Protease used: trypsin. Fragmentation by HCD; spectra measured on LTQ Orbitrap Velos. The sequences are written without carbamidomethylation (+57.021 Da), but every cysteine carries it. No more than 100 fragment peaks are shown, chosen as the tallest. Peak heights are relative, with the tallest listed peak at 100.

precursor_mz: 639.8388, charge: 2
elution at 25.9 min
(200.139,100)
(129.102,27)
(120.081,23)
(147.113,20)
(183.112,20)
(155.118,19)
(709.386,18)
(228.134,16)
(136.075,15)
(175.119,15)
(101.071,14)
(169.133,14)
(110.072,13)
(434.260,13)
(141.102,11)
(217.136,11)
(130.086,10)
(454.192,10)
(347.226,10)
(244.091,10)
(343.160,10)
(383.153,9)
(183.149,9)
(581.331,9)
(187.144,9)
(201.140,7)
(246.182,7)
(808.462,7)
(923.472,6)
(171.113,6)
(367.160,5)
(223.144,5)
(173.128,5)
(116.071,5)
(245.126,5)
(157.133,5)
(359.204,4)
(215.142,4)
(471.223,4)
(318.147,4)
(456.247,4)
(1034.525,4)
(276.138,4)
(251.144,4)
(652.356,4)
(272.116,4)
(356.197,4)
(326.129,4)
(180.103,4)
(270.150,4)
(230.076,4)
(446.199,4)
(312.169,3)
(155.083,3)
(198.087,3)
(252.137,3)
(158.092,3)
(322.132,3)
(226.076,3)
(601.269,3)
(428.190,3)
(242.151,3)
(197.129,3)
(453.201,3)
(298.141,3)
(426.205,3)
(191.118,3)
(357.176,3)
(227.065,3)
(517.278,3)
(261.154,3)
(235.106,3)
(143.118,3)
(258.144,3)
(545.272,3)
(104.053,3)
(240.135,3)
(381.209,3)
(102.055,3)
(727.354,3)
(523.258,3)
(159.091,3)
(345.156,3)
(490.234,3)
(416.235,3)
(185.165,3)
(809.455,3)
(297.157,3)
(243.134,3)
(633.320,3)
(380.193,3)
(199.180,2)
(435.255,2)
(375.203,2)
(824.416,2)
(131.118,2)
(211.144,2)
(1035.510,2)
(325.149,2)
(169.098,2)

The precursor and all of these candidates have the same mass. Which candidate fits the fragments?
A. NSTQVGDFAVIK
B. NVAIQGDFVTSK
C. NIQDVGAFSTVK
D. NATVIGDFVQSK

C - NIQDVGAFSTVK. The counts of b and y ions that match are 1 for A, 3 for B, 12 for C and 1 for D.

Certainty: very strong, 99%
Marked peaks: imm. Q 101.07 | imm. F 120.08 | y1-H2O 129.10 | y1-NH3 130.09 | y1 147.11 | a2 200.14 | b2 228.13 | y2 246.18 | internal-QDV 343.16 | y3 347.23 | b3 356.20 | internal-IQD 357.18 | internal-VGAF 375.20 | y4 434.26 | b4-H2O 453.20 | b4-NH3 454.19 | internal-IQDV 456.25 | b4 471.22 | y10-H2O²⁺ 517.28 | y5 581.33 | y6 652.36 | y7 709.39 | y8 808.46 | y9 923.47 | y10-NH3 1034.53